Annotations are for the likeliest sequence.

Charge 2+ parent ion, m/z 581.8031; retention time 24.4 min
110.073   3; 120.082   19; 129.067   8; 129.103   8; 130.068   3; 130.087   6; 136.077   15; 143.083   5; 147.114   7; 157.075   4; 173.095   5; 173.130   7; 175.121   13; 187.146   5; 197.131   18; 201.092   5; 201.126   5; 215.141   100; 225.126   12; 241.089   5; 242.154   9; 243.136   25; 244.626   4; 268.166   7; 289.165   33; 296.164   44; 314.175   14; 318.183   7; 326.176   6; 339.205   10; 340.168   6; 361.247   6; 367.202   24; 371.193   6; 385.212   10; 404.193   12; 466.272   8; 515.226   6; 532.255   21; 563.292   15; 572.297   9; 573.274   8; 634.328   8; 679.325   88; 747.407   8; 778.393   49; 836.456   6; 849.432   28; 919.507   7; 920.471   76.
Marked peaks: y1 175.121, y2 289.165, y3 404.193, y4 532.255, y5 679.325, y5++ 340.168, y6 778.393, y7 849.432, y8 920.471, b2 243.136, b3 314.175, b4 385.212, y4-NH3 515.226, b2-H2O 225.126, b3-H2O 296.164, b4-H2O 367.202, b5-H2O 466.272, a2 215.141, int AA 143.083, int AAV 242.154, int AVF 318.183, imm F 120.082
Assignment: EIAAVFQDNR 99%
Modified residues: none | Elemental formula: C50H79N15O17 | Calculated mass: 1161.5778 Da | Mass error: +11.9 ppm | Protein's organism: Homo sapiens | Order not fixed by the main ion series: E1-I2

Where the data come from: Sample from Homo sapiens. RNA pulldown proteins separated by SDS-PAGE, Coomassie stained, in-gel trypsin digested, ZipTip C18 desalted, analysed by LC-MS/MS on an Orbitrap Fusion in positive mode; searched with Proteome Discoverer 2.1. Peptides were produced with trypsin as the protease. Note that the data were acquired on Orbitrap Fusion with HCD fragmentation.